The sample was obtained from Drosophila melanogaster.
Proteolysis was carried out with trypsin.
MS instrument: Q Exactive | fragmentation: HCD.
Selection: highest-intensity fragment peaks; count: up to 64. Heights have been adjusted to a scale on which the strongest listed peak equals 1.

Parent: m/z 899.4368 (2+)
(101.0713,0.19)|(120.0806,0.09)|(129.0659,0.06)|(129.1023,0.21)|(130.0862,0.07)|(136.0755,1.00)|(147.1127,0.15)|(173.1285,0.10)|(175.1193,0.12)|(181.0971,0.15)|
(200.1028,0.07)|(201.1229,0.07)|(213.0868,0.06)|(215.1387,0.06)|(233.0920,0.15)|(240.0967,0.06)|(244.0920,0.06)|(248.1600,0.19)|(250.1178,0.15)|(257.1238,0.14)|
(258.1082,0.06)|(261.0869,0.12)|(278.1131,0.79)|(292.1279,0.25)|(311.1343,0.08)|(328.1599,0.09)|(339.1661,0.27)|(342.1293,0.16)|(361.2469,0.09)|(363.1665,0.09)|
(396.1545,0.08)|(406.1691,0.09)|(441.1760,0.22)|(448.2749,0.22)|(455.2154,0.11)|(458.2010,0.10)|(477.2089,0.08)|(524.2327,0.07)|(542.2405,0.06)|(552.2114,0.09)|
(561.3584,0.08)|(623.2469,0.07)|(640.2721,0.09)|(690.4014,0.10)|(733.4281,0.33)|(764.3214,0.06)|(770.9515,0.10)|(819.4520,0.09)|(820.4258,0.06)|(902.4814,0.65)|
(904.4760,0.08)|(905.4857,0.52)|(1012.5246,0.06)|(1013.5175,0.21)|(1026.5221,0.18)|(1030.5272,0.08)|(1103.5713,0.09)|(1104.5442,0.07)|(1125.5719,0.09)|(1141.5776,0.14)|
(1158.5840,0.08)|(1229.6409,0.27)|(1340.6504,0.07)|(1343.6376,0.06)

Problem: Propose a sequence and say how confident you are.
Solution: YNYQAQQPDELSLTK
Reliability: 99%
Also possible: none

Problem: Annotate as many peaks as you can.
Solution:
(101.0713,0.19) Imm-Q|(120.0806,0.09) ?|(129.0659,0.06) ?|(129.1023,0.21) y1-H2O|(130.0862,0.07) y1-NH3|(136.0755,1.00) Imm-Y|(147.1127,0.15) y1|(173.1285,0.10) int LS-CO|(175.1193,0.12) ?|(181.0971,0.15) ?|
(200.1028,0.07) int QA|(201.1229,0.07) int LS|(213.0868,0.06) int PD|(215.1387,0.06) int LT|(233.0920,0.15) ?|(240.0967,0.06) ?|(244.0920,0.06) ?|(248.1600,0.19) y2|(250.1178,0.15) a2|(257.1238,0.14) int QQ|
(258.1082,0.06) ?|(261.0869,0.12) b2-NH3|(278.1131,0.79) b2|(292.1279,0.25) int YQ|(311.1343,0.08) ?|(328.1599,0.09) int QAQ|(339.1661,0.27) ?|(342.1293,0.16) int PDE|(361.2469,0.09) y3|(363.1665,0.09) int YQA|
(396.1545,0.08) ?|(406.1691,0.09) int NYQ|(441.1760,0.22) b3|(448.2749,0.22) y4|(455.2154,0.11) int PDEL|(458.2010,0.10) ?|(477.2089,0.08) int NYQA|(524.2327,0.07) ?|(542.2405,0.06) int PDELS|(552.2114,0.09) b4-NH3|
(561.3584,0.08) y5|(623.2469,0.07) b5-NH3|(640.2721,0.09) b5|(690.4014,0.10) y6|(733.4281,0.33) ?|(764.3214,0.06) ?|(770.9515,0.10) ?|(819.4520,0.09) ?|(820.4258,0.06) ?|(902.4814,0.65) y8|
(904.4760,0.08) ?|(905.4857,0.52) ?|(1012.5246,0.06) y9-H2O|(1013.5175,0.21) y9-NH3|(1026.5221,0.18) ?|(1030.5272,0.08) ?|(1103.5713,0.09) ?|(1104.5442,0.07) ?|(1125.5719,0.09) ?|(1141.5776,0.14) y10-NH3|
(1158.5840,0.08) ?|(1229.6409,0.27) y11|(1340.6504,0.07) ?|(1343.6376,0.06) ?

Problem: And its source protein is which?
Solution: SH2/SH3 adapter protein dreadlocks (dock, Q8IPW2), residues 261 to 275.

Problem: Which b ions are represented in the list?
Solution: b2, b3 and b5.

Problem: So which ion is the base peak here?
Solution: The ion Imm-Y gives the peak at m/z 136.0755; it corresponds to the immonium ion of tyrosine.